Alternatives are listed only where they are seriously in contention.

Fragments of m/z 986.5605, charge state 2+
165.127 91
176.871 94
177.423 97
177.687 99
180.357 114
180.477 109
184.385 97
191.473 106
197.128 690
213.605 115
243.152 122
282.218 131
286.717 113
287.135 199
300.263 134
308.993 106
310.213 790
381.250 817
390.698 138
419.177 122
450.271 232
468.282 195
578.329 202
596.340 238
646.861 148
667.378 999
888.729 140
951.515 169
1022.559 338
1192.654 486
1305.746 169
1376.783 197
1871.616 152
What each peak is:
y9: 951.515
y10 +A: 1022.559
y12 +GI: 1192.654
y13 +L: 1305.746
y14 +A: 1376.783
b2 +[Delta:H(2)C(2)]-IG: 197.128
b3 +I: 310.213
b4 +A: 381.250
b5 +S: 468.282
b6 +Q: 596.340
b7 +A: 667.378
b5-H2O: 450.271
b6-H2O: 578.329
a3: 282.218
internal ASQ: 287.135
Peptide call: [Delta:H(2)C(2)]-IGIASQALGIASGAYELALK - uncertain, 40%
Observed mass: 1971.106 Da

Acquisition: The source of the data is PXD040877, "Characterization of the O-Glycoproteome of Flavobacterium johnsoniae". The sample was sourced from Flavobacterium johnsoniae UW101. The sample: strain: UW101; extract: SDS-PAGE gel bands, trypsin digest. Cleaved with trypsin. The instrument was Orbitrap Fusion Lumos.